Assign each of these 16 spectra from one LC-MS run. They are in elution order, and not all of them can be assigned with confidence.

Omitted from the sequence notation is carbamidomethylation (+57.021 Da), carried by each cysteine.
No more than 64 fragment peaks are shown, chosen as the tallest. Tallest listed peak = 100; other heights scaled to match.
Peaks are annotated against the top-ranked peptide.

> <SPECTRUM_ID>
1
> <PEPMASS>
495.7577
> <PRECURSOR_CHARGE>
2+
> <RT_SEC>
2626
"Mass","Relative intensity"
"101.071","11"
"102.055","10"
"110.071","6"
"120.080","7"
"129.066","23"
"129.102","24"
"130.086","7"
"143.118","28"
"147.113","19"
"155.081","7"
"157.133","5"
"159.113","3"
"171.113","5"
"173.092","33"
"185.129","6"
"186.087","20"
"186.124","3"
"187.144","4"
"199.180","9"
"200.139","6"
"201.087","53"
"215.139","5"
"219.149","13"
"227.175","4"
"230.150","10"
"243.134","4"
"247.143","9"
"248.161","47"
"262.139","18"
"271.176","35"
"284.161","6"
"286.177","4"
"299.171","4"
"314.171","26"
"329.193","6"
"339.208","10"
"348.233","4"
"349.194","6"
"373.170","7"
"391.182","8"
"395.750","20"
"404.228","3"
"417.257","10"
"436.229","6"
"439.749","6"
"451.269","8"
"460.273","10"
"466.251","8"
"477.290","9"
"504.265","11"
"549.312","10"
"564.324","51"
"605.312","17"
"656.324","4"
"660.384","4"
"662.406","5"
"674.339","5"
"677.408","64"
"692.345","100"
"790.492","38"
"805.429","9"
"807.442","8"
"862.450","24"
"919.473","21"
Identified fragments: y1 +K 147.113 | y2 +D 262.139 | y3 +E 391.182 | y4 +L 504.265 | y5 +T 605.312 | y6 +S 692.345 | y7 +I 805.429 | y8 +G 862.450 | y9 +G 919.473 | b2 +AG 129.066 | b3 +G 186.087 | b4 +I 299.171 | y1-H2O 129.102 | y1-NH3 130.086 | y3-H2O 373.170 | y6-H2O 674.339 | a2 101.071 | a4 271.176 | Imm-E 102.055
ID: AGGISTLEDK (0.99)
Mods: none
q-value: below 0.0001
Stretches of unproven order: none
Probable second peptide in the scan: LAELVHPGR [z=2] - b2 185.129 | b3 314.171 | y3 329.193 | y4 466.251 | y7 807.442

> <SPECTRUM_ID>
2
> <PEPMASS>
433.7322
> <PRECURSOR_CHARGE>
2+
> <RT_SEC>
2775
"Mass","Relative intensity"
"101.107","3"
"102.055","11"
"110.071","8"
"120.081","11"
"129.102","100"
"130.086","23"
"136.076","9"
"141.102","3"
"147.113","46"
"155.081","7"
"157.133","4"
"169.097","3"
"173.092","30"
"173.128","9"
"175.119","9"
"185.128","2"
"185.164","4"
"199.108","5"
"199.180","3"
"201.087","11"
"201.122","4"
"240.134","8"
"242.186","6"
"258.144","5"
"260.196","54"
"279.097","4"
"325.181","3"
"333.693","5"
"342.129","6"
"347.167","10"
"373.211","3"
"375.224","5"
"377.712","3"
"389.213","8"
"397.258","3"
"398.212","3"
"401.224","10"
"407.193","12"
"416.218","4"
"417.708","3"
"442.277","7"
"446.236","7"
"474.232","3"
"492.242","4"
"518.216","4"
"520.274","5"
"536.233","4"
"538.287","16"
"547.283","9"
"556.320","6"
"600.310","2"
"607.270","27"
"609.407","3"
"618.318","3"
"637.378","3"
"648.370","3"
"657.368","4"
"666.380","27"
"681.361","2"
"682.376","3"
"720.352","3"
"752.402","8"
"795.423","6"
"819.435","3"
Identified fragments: y1 +K 147.113 | y2 +I 260.196 | y3 +D 375.224 | y4 +Y 538.287 | y5 +K 666.380 | y5++ 333.693 | y6 +E 795.423 | y6++ 398.212 | b2 +AE 201.087 | b4 +KY 492.242 | b5 +D 607.270 | b6 +I 720.352 | y1-H2O 129.102 | y1-NH3 130.086 | y2-H2O 242.186 | y4-H2O 520.274 | y5-H2O 648.370 | y5-NH3++ 325.181 | y6-H2O++ 389.213 | b4-H2O 474.232 | a2 173.092 | int. EK-H2O 240.134 | int. EK 258.144 | int. YD 279.097 | int. KYD 407.193 | int. EKYD 536.233 | Imm-K 101.107 | Imm-E 102.055 | Imm-Y 136.076
ID: AEKYDIK (0.99)
Mods: none
Stretches of unproven order: none

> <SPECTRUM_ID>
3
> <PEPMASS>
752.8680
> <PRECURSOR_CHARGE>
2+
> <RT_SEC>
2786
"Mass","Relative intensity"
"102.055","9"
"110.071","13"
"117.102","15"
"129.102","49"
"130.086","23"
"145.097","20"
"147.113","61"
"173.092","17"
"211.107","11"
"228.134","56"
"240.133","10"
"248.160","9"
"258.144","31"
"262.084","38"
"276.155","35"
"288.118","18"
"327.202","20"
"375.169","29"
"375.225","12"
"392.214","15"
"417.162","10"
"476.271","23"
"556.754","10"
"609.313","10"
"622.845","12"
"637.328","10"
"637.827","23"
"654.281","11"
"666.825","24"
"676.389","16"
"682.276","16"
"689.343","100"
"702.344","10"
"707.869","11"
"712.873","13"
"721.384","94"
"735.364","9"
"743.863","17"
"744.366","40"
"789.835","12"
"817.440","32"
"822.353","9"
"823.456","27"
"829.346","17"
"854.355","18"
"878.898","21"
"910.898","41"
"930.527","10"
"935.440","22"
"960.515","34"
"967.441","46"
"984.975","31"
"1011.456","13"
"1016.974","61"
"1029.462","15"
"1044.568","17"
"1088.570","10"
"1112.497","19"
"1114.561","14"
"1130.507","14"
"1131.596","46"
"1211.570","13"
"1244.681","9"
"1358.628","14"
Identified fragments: y1 +K 147.113 | y2 +E 276.155 | y3 +V 375.225 | y4 +T 476.271 | y6 +TV 676.389 | y7 +F 823.456 | y8 +H 960.515 | y9 +Q 1088.570 | y10++ +E 609.313 | y11++ +D 666.825 | y12++ +A 702.344 | b2 +TA 173.092 | b3 +D 288.118 | b4 +E 417.162 | b6 +QH 682.276 | b7 +F 829.346 | b9 +TV 1029.462 | b10 +T 1130.507 | b12 +VE 1358.628 | y1-H2O 129.102 | y1-NH3 130.086 | y2-H2O 258.144 | b9-H2O 1011.456 | b10-H2O 1112.497 | b10-H2O++ 556.754 | b11-H2O 1211.570 | a2 145.097 | a6 654.281 | prec-H2O++ 743.863 | Imm-E 102.055 | Imm-H 110.071
ID: TADEQHFTVTVEK (0.99)
Mods: none
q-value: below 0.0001
Protein's organism: Bacteroides intestinalis
Stretches of unproven order: T8-V9
Probable second peptide in the scan: M[+15.9949]NLSNLKPAEGSTK [z=2] - y2 248.160 | b2 262.084 | b3 375.169 | y4 392.214 | y7 689.343 | y8 817.440 | y9 930.527 | y10 1044.568 | b10 1114.561 | y11 1131.596 | y12 1244.681

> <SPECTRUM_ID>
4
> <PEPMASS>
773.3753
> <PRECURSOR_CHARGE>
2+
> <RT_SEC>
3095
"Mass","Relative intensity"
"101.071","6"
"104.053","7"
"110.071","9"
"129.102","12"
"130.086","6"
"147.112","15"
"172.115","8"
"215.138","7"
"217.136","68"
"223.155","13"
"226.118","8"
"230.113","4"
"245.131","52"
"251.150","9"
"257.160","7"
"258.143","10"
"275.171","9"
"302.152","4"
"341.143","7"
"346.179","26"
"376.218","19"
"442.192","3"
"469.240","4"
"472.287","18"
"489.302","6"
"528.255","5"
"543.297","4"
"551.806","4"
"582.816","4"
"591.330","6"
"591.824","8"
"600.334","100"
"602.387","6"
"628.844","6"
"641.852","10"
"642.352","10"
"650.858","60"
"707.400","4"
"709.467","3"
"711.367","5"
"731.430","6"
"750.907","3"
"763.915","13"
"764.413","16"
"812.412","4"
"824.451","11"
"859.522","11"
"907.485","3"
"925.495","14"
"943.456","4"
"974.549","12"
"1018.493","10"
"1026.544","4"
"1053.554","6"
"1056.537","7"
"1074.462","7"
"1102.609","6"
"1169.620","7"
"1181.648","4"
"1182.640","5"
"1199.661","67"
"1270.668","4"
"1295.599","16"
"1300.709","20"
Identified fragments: y4 472.287 | y9 1018.493 | y12 +GGY 1295.599 | b2 +HI 251.150 | b5 +GGY 528.255 | b10 1074.462 | a2 223.155 | Imm-H 110.071
ID: HIGGYPGNYDPSIR (0.60); or something else (0.40)
Probable second peptide in the scan: MITPQDKELLTQK [z=2] - y1 147.112 | b2 245.131 | y2 275.171 | b3 346.179 | y3 376.218 | y4 489.302 | y5 602.387 | y6 731.430 | y7 859.522 | b8 943.456 | y8 974.549 | b9 1056.537 | y9 1102.609 | b10 1169.620 | y10 1199.661 | b11 1270.668 | y11 1300.709

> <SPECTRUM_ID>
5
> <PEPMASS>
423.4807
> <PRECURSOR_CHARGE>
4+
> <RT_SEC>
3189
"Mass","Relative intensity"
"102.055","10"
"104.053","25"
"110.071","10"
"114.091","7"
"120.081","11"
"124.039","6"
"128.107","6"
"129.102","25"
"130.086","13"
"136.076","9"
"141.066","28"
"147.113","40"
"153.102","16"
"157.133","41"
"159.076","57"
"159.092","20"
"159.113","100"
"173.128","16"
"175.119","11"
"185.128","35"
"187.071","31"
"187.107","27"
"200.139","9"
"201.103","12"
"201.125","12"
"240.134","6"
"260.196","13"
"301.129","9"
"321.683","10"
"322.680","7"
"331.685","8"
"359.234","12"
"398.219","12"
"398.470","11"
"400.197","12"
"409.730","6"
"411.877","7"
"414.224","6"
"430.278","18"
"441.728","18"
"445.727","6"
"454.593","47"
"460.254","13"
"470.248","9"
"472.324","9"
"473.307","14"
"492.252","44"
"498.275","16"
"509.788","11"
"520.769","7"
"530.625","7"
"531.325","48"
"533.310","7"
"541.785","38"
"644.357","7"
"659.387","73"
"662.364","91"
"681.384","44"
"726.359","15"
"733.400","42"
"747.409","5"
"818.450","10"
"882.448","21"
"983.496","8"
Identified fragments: y1 +R 175.119 | y4 +LLA 472.324 | y11++ 681.384 | y11+++ 454.593 | y12+++ +M 498.275 | y13+++ +P 530.625 | y13++++ 398.219 | Imm-E 102.055 | Imm-M 104.053 | Imm-H 110.071 | y13++++ M+1 398.470
ID: TPMPEREQLHLLAR (0.90)
Mods: none
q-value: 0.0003
Stretches of unproven order: P4-H10, L11-A13

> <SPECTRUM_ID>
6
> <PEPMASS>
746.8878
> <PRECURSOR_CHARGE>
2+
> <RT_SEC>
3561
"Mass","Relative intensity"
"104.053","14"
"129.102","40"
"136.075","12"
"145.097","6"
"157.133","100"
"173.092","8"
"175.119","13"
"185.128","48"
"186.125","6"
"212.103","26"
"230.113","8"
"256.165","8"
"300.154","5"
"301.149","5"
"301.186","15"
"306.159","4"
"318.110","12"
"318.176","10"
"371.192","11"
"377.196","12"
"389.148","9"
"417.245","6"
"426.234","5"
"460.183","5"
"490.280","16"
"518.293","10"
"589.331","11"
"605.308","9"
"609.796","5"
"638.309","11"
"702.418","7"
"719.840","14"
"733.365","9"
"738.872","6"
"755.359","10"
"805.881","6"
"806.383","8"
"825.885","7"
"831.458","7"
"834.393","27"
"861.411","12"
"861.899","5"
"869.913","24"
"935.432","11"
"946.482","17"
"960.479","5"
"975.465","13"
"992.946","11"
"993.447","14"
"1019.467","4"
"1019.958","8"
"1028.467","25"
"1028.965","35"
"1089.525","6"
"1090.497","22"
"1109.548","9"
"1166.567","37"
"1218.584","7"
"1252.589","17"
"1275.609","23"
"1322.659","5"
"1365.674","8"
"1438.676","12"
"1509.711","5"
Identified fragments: y1 +R 175.119 | y3 +LE 417.245 | Imm-Y 136.075
ID: KLYEDQLDALER (0.45); or KIYEDQLDALER (0.15); or KEIFDSNLELER (0.05); or something else (0.35)
Probable second peptide in the scan: AIADMAGTAYGKDNQQDIAMR [z=3] - b2 185.128 | b3 256.165 | y2 306.159 | b4 371.192 | y3 377.196 | y4 490.280 | y5 605.308 | y6 733.365 | y8 975.465 | y9 1090.497 | y10 1218.584 | y11 1275.609 | y12 1438.676 | y13 1509.711

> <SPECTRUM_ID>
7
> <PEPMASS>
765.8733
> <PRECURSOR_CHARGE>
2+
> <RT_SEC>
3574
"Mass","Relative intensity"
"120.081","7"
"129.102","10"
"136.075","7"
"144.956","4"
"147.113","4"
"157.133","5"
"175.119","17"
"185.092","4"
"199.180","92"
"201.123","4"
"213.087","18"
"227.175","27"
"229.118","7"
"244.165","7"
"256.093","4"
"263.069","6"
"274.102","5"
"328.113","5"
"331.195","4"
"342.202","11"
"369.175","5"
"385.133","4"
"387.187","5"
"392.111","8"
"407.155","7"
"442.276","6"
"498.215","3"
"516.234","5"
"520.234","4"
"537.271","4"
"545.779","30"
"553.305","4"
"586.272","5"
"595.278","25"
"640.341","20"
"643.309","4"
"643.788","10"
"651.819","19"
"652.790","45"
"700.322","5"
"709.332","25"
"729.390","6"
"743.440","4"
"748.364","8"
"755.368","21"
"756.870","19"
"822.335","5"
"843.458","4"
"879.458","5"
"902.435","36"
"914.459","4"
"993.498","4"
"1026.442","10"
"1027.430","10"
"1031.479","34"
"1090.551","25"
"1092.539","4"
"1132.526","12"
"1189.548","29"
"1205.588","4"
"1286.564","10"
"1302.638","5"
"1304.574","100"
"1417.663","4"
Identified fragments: y1 +K 147.113 | y2 +P 244.165 | y3 +S 331.195 | y8 879.458 | y9 +N 993.498 | y10 +P 1090.551 | y10++ 545.779 | y11 +D 1205.588 | y12 +P 1302.638 | y12++ 651.819 | y13 +D 1417.663 | y13++ 709.332 | b2 +ID 229.118 | y1-H2O 129.102 | y10-NH3++ 537.271 | y12-NH3++ 643.309 | y13-H2O++ 700.322 | a2 201.123 | prec-H2O++ 756.870 | int. DPD 328.113 | Imm-Y 136.075
ID: IDPDPNGTNYLSPK (0.99)
Mods: none
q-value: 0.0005
Stretches of unproven order: G7-L11

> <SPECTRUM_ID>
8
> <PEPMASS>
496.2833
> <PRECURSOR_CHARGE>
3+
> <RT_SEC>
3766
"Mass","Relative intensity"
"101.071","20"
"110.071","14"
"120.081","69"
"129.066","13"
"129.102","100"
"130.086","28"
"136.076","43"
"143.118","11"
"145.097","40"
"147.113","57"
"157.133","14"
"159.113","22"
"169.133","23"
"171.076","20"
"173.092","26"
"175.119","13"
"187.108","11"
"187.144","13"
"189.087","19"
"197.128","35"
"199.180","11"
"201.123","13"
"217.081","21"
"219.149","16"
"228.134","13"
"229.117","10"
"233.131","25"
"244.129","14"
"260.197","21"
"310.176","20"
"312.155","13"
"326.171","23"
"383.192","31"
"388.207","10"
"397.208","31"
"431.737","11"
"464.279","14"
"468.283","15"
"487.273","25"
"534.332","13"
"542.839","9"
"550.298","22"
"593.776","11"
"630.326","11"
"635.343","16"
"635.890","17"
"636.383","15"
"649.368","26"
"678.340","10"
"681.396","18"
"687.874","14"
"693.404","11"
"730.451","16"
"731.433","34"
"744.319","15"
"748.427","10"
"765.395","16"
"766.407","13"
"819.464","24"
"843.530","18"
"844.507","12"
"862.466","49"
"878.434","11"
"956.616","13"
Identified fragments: y1 +K 147.113 | y2 +L 260.197 | y6 730.451 | y7 +L 843.530 | y8 +I 956.616 | y9++ +Q 542.839 | y11++ +SV 635.890 | y12++ +D 693.404 | b2 +TD 217.081 | y1-H2O 129.102 | y1-NH3 130.086 | y9-NH3++ 534.332 | a2 189.087 | Imm-Q 101.071
ID: TDSVQILNKVELK (0.90)
Mods: none
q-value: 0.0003
Stretches of unproven order: S3-V4, N8-E11

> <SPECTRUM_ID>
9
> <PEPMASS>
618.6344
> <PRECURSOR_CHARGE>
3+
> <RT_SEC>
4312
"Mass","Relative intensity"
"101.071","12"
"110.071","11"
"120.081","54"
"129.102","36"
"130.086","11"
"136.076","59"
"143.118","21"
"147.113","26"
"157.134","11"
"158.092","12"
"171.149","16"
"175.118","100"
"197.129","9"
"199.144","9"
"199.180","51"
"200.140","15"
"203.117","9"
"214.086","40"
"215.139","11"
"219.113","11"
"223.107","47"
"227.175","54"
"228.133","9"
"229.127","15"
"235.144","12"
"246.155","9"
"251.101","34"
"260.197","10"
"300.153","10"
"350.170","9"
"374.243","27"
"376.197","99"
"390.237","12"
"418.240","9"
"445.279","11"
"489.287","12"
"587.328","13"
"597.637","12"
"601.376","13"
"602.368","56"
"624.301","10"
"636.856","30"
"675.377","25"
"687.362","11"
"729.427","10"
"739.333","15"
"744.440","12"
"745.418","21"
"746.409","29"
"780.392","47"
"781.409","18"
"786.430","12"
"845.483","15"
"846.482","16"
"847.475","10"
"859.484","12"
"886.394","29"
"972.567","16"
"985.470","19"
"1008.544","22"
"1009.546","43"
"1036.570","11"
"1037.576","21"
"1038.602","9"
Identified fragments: y1 +R 175.118 | y2 +A 246.155 | y6 744.440 | y11++ 687.362 | y13++ +GE 780.392 | y1-NH3 158.092 | y2-NH3 229.127 | Imm-Q 101.071 | Imm-F 120.081
ID: FM[+15.9949]GETWDQVQKEIAR (0.90)
Mods: oxidation on M2
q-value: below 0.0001
Protein's organism: Bacteroides intestinalis
Stretches of unproven order: F1-M2, G3-E4, T5-V9, Q10-I13

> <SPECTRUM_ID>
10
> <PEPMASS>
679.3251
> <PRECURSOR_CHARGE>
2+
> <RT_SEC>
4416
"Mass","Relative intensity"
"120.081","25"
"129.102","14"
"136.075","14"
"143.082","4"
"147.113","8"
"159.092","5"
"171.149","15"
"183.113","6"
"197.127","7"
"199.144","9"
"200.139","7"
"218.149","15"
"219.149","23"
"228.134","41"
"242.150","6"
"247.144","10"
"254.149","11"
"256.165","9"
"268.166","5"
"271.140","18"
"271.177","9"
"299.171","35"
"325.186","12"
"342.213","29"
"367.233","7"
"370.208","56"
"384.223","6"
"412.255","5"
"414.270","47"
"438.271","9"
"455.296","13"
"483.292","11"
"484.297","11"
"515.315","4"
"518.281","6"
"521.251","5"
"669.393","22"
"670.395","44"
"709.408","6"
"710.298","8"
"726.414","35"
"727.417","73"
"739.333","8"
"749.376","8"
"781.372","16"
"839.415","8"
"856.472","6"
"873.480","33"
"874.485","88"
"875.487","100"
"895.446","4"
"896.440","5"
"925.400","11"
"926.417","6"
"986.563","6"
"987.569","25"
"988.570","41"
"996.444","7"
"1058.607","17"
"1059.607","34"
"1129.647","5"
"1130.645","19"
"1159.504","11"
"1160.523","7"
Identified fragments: y1 +K 147.113 | y6 739.333 | y7 +W 925.400 | y8 +A 996.444 | y9 +Y 1159.504 | b2 +VV 199.144 | y1-H2O 129.102 | a2 171.149 | Imm-F 120.081 | Imm-Y 136.075 | Imm-W 159.092
ID: VVYAWFDNSEK (0.90)
Mods: none
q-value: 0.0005
Stretches of unproven order: F6-E10
Probable second peptide in the scan: AGVAAIFGPGTPVAK [z=2] - y2 218.149 | b3 228.134 | b4 299.171 | b5 370.208 | y4 414.270 | b6 483.292 | y5 515.315 | y7 669.393 | y8 726.414 | y9 873.480 | y10 986.563

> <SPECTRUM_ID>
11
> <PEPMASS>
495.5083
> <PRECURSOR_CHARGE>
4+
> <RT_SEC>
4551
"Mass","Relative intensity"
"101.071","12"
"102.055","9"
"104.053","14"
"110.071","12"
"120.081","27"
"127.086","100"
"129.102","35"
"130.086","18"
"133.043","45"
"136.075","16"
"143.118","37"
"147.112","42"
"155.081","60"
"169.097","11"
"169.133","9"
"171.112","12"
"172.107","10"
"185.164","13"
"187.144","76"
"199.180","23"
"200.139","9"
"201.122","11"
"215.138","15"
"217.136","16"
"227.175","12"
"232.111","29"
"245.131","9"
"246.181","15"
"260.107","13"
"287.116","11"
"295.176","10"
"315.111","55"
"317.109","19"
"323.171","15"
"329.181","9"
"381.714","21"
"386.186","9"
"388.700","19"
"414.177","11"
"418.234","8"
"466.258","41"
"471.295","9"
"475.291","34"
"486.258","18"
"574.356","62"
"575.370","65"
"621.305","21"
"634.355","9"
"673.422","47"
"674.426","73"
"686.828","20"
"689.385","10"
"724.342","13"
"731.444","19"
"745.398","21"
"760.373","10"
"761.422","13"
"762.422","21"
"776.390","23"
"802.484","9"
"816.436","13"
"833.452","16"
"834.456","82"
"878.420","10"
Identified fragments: y1 +K 147.112 | y7 745.398 | y8 +A 816.436 | b2 +TL 215.138 | y1-H2O 129.102 | y1-NH3 130.086 | a2 187.144 | Imm-M 104.053 | Imm-H 110.071 | Imm-F 120.081
ID: TLDMLHINPGAAGISGFHK (0.60); or something else (0.40)

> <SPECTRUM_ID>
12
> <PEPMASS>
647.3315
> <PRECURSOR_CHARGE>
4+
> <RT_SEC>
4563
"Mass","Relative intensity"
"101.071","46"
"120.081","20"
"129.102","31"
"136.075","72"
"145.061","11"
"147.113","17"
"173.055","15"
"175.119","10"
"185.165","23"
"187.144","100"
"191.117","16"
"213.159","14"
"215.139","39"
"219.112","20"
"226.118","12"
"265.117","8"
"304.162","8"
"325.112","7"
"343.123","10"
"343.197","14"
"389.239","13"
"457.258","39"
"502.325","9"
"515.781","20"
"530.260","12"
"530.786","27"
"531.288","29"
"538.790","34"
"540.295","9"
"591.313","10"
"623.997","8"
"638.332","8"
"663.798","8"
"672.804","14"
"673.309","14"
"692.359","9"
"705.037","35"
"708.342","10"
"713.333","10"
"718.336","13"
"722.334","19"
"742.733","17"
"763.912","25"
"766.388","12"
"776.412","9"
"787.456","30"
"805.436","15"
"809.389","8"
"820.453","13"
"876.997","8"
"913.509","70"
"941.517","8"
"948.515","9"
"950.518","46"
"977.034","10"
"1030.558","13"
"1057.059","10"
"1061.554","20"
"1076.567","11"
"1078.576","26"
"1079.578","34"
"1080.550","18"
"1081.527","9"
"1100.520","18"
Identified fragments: y1 +K 147.113 | y5 591.313 | y6 +T 692.359 | y9 +PQI 1030.558 | y9++ 515.781 | b12++ 672.804 | b13++ +V 722.334 | y1-H2O 129.102 | b12-H2O++ 663.798 | b13-H2O++ 713.333 | Imm-Q 101.071 | Imm-F 120.081 | b12++ M+1 673.309
ID: KGVLRDENDDDSVIPQITPAEFK (0.90)
Mods: none
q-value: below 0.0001
Protein's organism: Bacteroides intestinalis
Stretches of unproven order: K1-S12, P15-I17, P19-F22

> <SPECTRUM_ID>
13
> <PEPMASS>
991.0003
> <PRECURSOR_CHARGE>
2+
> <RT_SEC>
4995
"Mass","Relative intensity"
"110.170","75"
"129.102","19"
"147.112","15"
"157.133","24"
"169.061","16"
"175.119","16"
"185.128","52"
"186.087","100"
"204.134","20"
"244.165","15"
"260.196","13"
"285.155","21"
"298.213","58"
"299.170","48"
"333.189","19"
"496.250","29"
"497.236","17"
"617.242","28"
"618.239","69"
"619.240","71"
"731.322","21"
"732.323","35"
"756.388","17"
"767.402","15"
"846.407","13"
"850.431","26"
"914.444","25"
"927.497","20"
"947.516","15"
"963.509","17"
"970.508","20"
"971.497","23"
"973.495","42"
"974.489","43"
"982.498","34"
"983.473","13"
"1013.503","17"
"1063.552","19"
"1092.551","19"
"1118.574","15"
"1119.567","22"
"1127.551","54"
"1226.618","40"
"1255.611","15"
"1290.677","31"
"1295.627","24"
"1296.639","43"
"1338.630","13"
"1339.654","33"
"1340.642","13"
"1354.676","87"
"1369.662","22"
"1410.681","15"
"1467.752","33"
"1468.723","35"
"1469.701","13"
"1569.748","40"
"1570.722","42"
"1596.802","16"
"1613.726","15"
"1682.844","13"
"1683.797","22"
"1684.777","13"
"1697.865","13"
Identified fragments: y1 +K 147.112 | y2 +P 244.165 | y8 850.431 | y9 +L 963.509 | y10 +E 1092.551 | y11 +Y 1255.611 | y12 +N 1369.662 | y15 +ANE 1683.797 | b2 +AI 185.128 | b3 +I 298.213 | y1-H2O 129.102 | a2 157.133
ID: AIIANENYELYDIAGSPK (0.99)
Mods: none
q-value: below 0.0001
Stretches of unproven order: A1-I2, A4-E6, Y11-S16

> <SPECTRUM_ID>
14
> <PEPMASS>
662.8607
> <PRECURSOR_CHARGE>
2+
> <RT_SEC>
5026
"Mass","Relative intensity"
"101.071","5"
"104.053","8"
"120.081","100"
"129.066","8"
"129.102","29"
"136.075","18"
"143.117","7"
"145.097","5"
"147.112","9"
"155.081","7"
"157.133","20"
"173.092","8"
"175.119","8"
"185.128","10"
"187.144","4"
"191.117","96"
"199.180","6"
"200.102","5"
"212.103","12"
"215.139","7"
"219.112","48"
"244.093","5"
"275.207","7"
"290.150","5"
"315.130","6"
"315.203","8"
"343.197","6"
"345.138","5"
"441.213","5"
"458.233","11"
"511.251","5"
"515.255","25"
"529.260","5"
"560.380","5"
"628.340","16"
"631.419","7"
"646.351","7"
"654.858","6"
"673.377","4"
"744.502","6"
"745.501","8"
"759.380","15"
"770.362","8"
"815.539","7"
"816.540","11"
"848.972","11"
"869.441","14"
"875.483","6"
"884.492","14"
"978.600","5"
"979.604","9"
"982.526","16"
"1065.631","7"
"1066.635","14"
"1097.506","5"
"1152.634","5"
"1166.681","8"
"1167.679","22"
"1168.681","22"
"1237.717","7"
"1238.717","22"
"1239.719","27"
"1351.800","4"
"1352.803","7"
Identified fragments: y1 +K 147.112 | y3 +MY 441.213 | y7 869.441 | y8 +I 982.526 | y10 +GI 1152.634 | b2 +AT 173.092 | b4 +GI 343.197 | y1-H2O 129.102 | b2-H2O 155.081 | b3-H2O 212.103 | a2 145.097 | a4 315.203 | Imm-M 104.053 | Imm-Y 136.075
ID: ATGIIVTDLMYK (0.99)
Mods: none
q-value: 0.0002
Stretches of unproven order: A1-T2, G3-I4, V6-L9, M10-Y11
Probable second peptide in the scan: AISGDLDPTTGSIMLGPGER [z=3] - y1 175.119 | b2 185.128 | y4 458.233 | y5 515.255 | y6 628.340 | y7 759.380

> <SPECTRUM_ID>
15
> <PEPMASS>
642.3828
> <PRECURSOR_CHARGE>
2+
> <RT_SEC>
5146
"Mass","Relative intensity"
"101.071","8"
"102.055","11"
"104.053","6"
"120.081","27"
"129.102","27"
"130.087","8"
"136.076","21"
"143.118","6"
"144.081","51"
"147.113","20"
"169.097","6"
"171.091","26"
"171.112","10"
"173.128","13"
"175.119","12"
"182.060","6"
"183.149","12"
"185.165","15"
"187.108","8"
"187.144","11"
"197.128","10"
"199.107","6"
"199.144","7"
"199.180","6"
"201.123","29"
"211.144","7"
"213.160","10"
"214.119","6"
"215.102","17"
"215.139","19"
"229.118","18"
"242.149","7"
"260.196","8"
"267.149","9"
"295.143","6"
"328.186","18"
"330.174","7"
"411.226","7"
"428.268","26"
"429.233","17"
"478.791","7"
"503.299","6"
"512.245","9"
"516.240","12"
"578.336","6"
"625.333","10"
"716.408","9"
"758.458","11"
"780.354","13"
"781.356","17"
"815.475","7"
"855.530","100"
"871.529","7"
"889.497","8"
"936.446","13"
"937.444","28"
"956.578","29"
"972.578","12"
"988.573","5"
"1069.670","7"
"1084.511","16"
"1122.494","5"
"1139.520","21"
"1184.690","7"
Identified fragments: y1 +K 147.113 | y2 +L 260.196 | y8 855.530 | y8++ 428.268 | y9 +T 956.578 | y9++ 478.791 | y10 +I 1069.670 | y11 +D 1184.690 | b2 +VD 215.102 | b3 +I 328.186 | b4 +T 429.233 | y1-H2O 129.102 | y1-NH3 130.087 | b4-H2O 411.226 | a2 187.108
ID: VDITPANLSILK (0.99)
Mods: none
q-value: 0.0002
Stretches of unproven order: P5-I10

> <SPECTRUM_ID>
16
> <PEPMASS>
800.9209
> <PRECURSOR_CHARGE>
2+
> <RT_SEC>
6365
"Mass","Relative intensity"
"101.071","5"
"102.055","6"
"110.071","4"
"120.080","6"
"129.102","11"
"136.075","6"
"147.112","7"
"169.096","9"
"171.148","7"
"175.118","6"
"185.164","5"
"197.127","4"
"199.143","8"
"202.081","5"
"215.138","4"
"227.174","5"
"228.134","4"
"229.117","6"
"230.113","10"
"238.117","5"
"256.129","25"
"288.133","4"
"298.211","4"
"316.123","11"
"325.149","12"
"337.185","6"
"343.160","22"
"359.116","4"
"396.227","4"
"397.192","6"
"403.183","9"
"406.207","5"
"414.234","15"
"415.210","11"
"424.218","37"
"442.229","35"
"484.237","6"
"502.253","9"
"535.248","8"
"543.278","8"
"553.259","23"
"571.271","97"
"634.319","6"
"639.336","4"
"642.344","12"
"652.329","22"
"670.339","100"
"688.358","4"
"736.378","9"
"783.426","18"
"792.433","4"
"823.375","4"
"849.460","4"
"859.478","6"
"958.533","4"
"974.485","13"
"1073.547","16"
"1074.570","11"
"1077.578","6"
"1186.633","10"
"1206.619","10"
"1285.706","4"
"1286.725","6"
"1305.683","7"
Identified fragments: y1 +R 175.118 | y9 974.485 | y10 +V 1073.547 | y11 +I 1186.633 | y12 +V 1285.706 | b2 +EW 316.123 | y6-NH3 670.339 | b3-H2O 397.192 | a1 102.055 | a2 288.133 | int. DQV 343.160 | Imm-Q 101.071
ID: EWVIVDATDQVLGR (0.90)
Mods: none
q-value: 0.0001
Protein's organism: Bacteroides intestinalis
Stretches of unproven order: E1-W2, D6-G13

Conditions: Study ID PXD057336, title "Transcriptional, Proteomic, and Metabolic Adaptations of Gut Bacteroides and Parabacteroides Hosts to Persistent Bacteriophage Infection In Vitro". The proteins had been digested by trypsin. Which instrument and fragmentation? Orbitrap Exploris 480 and HCD.